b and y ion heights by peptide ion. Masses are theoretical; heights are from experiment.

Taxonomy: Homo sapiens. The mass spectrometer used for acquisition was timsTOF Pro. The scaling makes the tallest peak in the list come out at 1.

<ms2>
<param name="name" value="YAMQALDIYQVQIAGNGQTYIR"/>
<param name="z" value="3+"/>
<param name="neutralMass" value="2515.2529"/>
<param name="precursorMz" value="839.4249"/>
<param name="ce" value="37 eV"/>
<ions>
<pt peak_mz="288.203" i="1.00" annotation="y2"/>
<pt peak_mz="366.148" i="0.42" annotation="b3"/>
<pt peak_mz="451.266" i="0.28" annotation="y3"/>
<pt peak_mz="490.251" i="0.36" annotation="y9++"/>
<pt peak_mz="494.207" i="0.36" annotation="b4"/>
<pt peak_mz="552.314" i="0.61" annotation="y4"/>
<pt peak_mz="565.244" i="0.39" annotation="b5"/>
<pt peak_mz="610.823" i="0.61" annotation="y11++"/>
<pt peak_mz="678.328" i="0.62" annotation="b6"/>
<pt peak_mz="680.373" i="0.66" annotation="y5"/>
<pt peak_mz="737.394" i="0.57" annotation="y6"/>
<pt peak_mz="793.355" i="0.21" annotation="b7"/>
<pt peak_mz="851.437" i="0.32" annotation="y7"/>
<pt peak_mz="862.460" i="0.42" annotation="y15++"/>
<pt peak_mz="906.439" i="0.58" annotation="b8"/>
<pt peak_mz="908.458" i="0.90" annotation="y8"/>
<pt peak_mz="979.496" i="0.36" annotation="y9"/>
<pt peak_mz="1069.502" i="0.18" annotation="b9"/>
<pt peak_mz="1092.580" i="0.32" annotation="y10"/>
<pt peak_mz="1197.561" i="0.35" annotation="b10"/>
<pt peak_mz="1220.638" i="0.28" annotation="y11"/>
<pt peak_mz="1296.629" i="0.06" annotation="b11"/>
<pt peak_mz="1319.707" i="0.12" annotation="y12"/>
<pt peak_mz="1447.765" i="0.35" annotation="y13"/>
</ions>
</ms2>

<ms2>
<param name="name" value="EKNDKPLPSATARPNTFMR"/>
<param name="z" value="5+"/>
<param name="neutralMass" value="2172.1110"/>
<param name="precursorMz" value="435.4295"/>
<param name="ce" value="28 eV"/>
<ions>
<pt peak_mz="372.188" i="0.37" annotation="b3"/>
<pt peak_mz="453.228" i="0.55" annotation="y3"/>
<pt peak_mz="461.753" i="0.59" annotation="b8++"/>
<pt peak_mz="496.758" i="0.77" annotation="y8++"/>
<pt peak_mz="547.282" i="1.00" annotation="y9++"/>
<pt peak_mz="554.276" i="0.63" annotation="y4"/>
<pt peak_mz="582.801" i="0.07" annotation="y10++"/>
<pt peak_mz="591.312" i="0.45" annotation="b11++"/>
<pt peak_mz="615.310" i="0.37" annotation="b5"/>
<pt peak_mz="626.317" i="0.70" annotation="y11++"/>
<pt peak_mz="668.318" i="0.47" annotation="y5"/>
<pt peak_mz="731.385" i="0.27" annotation="y13++"/>
<pt peak_mz="765.371" i="0.52" annotation="y6"/>
</ions>
</ms2>

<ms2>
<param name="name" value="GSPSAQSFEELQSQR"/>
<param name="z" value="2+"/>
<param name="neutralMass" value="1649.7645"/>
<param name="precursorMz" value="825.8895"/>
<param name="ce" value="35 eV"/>
<ions>
<pt peak_mz="329.146" i="0.75" annotation="b4"/>
<pt peak_mz="390.210" i="0.77" annotation="y3"/>
<pt peak_mz="400.183" i="0.69" annotation="b5"/>
<pt peak_mz="518.268" i="0.69" annotation="y4"/>
<pt peak_mz="528.241" i="0.59" annotation="b6"/>
<pt peak_mz="615.273" i="0.54" annotation="b7"/>
<pt peak_mz="631.352" i="0.50" annotation="y5"/>
<pt peak_mz="760.395" i="0.80" annotation="y6"/>
<pt peak_mz="762.342" i="0.17" annotation="b8"/>
<pt peak_mz="889.437" i="1.00" annotation="y7"/>
<pt peak_mz="891.384" i="0.31" annotation="b9"/>
<pt peak_mz="1036.506" i="0.43" annotation="y8"/>
<pt peak_mz="1123.538" i="0.65" annotation="y9"/>
<pt peak_mz="1133.511" i="0.17" annotation="b11"/>
<pt peak_mz="1251.596" i="0.45" annotation="y10"/>
<pt peak_mz="1261.570" i="0.41" annotation="b12"/>
<pt peak_mz="1322.634" i="0.24" annotation="y11"/>
<pt peak_mz="1409.666" i="0.43" annotation="y12"/>
</ions>
</ms2>

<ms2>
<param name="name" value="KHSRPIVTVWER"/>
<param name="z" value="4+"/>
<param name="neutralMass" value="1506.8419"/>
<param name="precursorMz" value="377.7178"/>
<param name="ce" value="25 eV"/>
<ions>
<pt peak_mz="303.677" i="0.75" annotation="b5++"/>
<pt peak_mz="304.162" i="0.56" annotation="y2"/>
<pt peak_mz="353.193" i="0.79" annotation="b3"/>
<pt peak_mz="360.219" i="1.00" annotation="b6++"/>
<pt peak_mz="409.753" i="0.17" annotation="b7++"/>
<pt peak_mz="460.277" i="0.75" annotation="b8++"/>
<pt peak_mz="490.241" i="0.76" annotation="y3"/>
<pt peak_mz="509.294" i="0.59" annotation="b4"/>
<pt peak_mz="589.309" i="0.43" annotation="y4"/>
<pt peak_mz="690.357" i="0.48" annotation="y5"/>
<pt peak_mz="690.381" i="0.30" annotation="y11++"/>
<pt peak_mz="719.431" i="0.07" annotation="b6"/>
<pt peak_mz="818.500" i="0.38" annotation="b7"/>
</ions>
</ms2>

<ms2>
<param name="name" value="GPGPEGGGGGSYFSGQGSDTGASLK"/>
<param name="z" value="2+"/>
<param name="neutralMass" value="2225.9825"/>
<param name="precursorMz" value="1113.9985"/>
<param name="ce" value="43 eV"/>
<ions>
<pt peak_mz="347.229" i="1.00" annotation="y3"/>
<pt peak_mz="576.335" i="0.85" annotation="y6"/>
<pt peak_mz="666.284" i="0.56" annotation="b9"/>
<pt peak_mz="723.306" i="0.38" annotation="b10"/>
<pt peak_mz="778.394" i="0.64" annotation="y8"/>
<pt peak_mz="835.416" i="0.48" annotation="y9"/>
<pt peak_mz="963.474" i="0.57" annotation="y10"/>
<pt peak_mz="1020.496" i="0.29" annotation="y11"/>
<pt peak_mz="1107.528" i="0.46" annotation="y12"/>
<pt peak_mz="1120.469" i="0.53" annotation="b13"/>
<pt peak_mz="1207.501" i="0.77" annotation="b14"/>
<pt peak_mz="1254.596" i="0.39" annotation="y13"/>
</ions>
</ms2>

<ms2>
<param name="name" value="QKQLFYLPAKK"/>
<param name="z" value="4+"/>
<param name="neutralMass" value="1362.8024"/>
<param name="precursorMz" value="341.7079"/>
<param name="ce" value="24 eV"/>
<ions>
<pt peak_mz="275.208" i="0.71" annotation="y2"/>
<pt peak_mz="346.245" i="0.80" annotation="y3"/>
<pt peak_mz="443.298" i="1.00" annotation="y4"/>
<pt peak_mz="645.372" i="0.73" annotation="b5"/>
<pt peak_mz="719.445" i="0.73" annotation="y6"/>
</ions>
</ms2>

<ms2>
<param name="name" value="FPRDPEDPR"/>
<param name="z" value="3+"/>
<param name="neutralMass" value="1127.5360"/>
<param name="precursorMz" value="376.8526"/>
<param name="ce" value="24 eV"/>
<ions>
<pt peak_mz="272.172" i="1.00" annotation="y2"/>
<pt peak_mz="387.199" i="0.45" annotation="y3"/>
<pt peak_mz="401.230" i="0.27" annotation="b3"/>
<pt peak_mz="491.241" i="0.86" annotation="y8++"/>
<pt peak_mz="516.241" i="0.46" annotation="y4"/>
<pt peak_mz="516.257" i="0.53" annotation="b4"/>
<pt peak_mz="613.294" i="0.36" annotation="y5"/>
<pt peak_mz="613.309" i="0.22" annotation="b5"/>
<pt peak_mz="728.321" i="0.63" annotation="y6"/>
<pt peak_mz="742.352" i="0.38" annotation="b6"/>
</ions>
</ms2>

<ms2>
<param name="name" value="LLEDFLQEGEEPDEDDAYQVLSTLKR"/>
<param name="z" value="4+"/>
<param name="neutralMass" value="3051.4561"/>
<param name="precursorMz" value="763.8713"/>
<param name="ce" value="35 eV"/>
<ions>
<pt peak_mz="554.330" i="0.95" annotation="y9++"/>
<pt peak_mz="604.378" i="0.63" annotation="y5"/>
<pt peak_mz="618.313" i="0.11" annotation="b5"/>
<pt peak_mz="717.462" i="0.40" annotation="y6"/>
<pt peak_mz="731.397" i="0.49" annotation="b6"/>
<pt peak_mz="816.530" i="0.55" annotation="y7"/>
<pt peak_mz="859.456" i="0.08" annotation="b7"/>
<pt peak_mz="875.436" i="1.00" annotation="y15++"/>
<pt peak_mz="939.958" i="0.63" annotation="y16++"/>
<pt peak_mz="944.589" i="0.43" annotation="y8"/>
<pt peak_mz="988.499" i="0.90" annotation="b8"/>
<pt peak_mz="1032.990" i="1.00" annotation="y18++"/>
<pt peak_mz="1097.511" i="0.50" annotation="y19++"/>
<pt peak_mz="1413.651" i="0.86" annotation="y24++"/>
</ions>
</ms2>

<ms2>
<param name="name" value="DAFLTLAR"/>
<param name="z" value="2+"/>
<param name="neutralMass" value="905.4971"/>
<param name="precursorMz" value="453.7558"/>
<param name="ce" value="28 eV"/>
<ions>
<pt peak_mz="334.140" i="0.53" annotation="b3"/>
<pt peak_mz="359.240" i="0.62" annotation="y3"/>
<pt peak_mz="447.224" i="0.39" annotation="b4"/>
<pt peak_mz="460.288" i="1.00" annotation="y4"/>
<pt peak_mz="573.372" i="0.91" annotation="y5"/>
<pt peak_mz="720.440" i="0.50" annotation="y6"/>
</ions>
</ms2>

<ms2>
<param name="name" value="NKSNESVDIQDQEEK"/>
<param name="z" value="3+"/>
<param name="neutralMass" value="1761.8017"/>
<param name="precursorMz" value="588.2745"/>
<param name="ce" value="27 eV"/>
<ions>
<pt peak_mz="388.675" i="1.00" annotation="y6++"/>
<pt peak_mz="437.699" i="0.69" annotation="b8++"/>
<pt peak_mz="533.257" i="0.65" annotation="y4"/>
<pt peak_mz="573.263" i="0.55" annotation="b5"/>
<pt peak_mz="648.284" i="0.71" annotation="y5"/>
<pt peak_mz="660.295" i="0.65" annotation="b6"/>
<pt peak_mz="660.302" i="0.22" annotation="y11++"/>
<pt peak_mz="759.363" i="0.58" annotation="b7"/>
<pt peak_mz="776.342" i="0.47" annotation="y6"/>
<pt peak_mz="874.390" i="0.27" annotation="b8"/>
<pt peak_mz="889.426" i="0.54" annotation="y7"/>
<pt peak_mz="1004.453" i="0.48" annotation="y8"/>
</ions>
</ms2>